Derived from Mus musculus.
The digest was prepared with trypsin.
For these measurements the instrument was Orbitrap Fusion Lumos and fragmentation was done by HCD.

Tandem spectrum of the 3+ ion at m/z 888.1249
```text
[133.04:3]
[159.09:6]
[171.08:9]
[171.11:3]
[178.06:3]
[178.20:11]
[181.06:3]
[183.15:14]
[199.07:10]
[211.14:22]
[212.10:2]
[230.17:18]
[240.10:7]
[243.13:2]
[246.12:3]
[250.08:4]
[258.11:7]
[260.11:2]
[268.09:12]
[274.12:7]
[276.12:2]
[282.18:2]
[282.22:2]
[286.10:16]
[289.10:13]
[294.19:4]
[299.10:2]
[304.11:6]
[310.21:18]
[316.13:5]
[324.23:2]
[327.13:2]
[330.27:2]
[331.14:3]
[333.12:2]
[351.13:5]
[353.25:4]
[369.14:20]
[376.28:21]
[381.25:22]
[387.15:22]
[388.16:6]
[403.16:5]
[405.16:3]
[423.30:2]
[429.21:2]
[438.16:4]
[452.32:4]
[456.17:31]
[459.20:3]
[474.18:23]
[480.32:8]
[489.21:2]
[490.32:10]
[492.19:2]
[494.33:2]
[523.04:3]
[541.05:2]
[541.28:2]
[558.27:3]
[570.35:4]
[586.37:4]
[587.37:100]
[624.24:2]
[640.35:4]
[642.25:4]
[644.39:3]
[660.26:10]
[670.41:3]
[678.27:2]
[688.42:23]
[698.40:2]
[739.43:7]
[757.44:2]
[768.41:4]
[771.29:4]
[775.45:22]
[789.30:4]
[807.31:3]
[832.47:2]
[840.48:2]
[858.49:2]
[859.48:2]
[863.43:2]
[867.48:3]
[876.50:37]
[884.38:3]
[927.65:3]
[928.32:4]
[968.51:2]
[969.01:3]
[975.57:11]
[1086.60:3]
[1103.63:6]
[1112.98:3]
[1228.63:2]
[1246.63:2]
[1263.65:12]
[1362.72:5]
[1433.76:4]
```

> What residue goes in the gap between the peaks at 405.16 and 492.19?
Subtraction gives 87.03, which matches the residue mass of serine (S) (87.03).

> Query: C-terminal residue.
K = lysine.

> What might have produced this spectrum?
(ac)-SSSTSWELPLVAVC(cam)QVTSTPNK(tmt) (prob. 99%)

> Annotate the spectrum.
{"133.04": "immonium C(cam)", "159.09": "immonium W", "171.11": "VA internal", "183.15": "LP-CO internal", "199.07": "b2-H2O+", "211.14": "LP internal", "212.10": "PN internal", "230.17": "whole tag", "243.13": "EL internal", "246.12": "SW-CO internal", "260.11": "VC(cam) internal", "274.12": "SW internal", "276.12": "a3+", "286.10": "b3-H2O+", "289.10": "C(cam)Q internal", "294.19": "y3++", "304.11": "b3+", "310.21": "PLV internal", "316.13": "WE internal", "324.23": "LPL internal", "331.14": "AVC(cam) internal", "376.28": "y1+", "381.25": "PLVA internal", "387.15": "b4-H2O+", "388.16": "VC(cam)Q internal", "403.16": "SWE internal", "405.16": "b4+", "423.30": "LPLV internal", "429.21": "WEL internal", "459.20": "AVC(cam)Q internal", "474.18": "b5-H2O+", "480.32": "PLVAV internal", "489.21": "C(cam)QVT internal", "490.32": "y2+", "492.19": "b5+", "570.35": "y3-NH3+", "587.37": "y3+", "640.35": "PLVAVC(cam) internal", "660.26": "b6-H2O+", "670.41": "y4-H2O+", "678.27": "b6+", "688.42": "y4+", "757.44": "y5-H2O+", "775.45": "y5+", "789.30": "b7-H2O+", "807.31": "b7+", "858.49": "y6-H2O+", "876.50": "y6+", "975.57": "y7+", "1086.60": "y8-NH3+", "1103.63": "y8+", "1246.63": "y9-NH3+", "1263.65": "y9+", "1362.72": "y10+", "1433.76": "y11+"}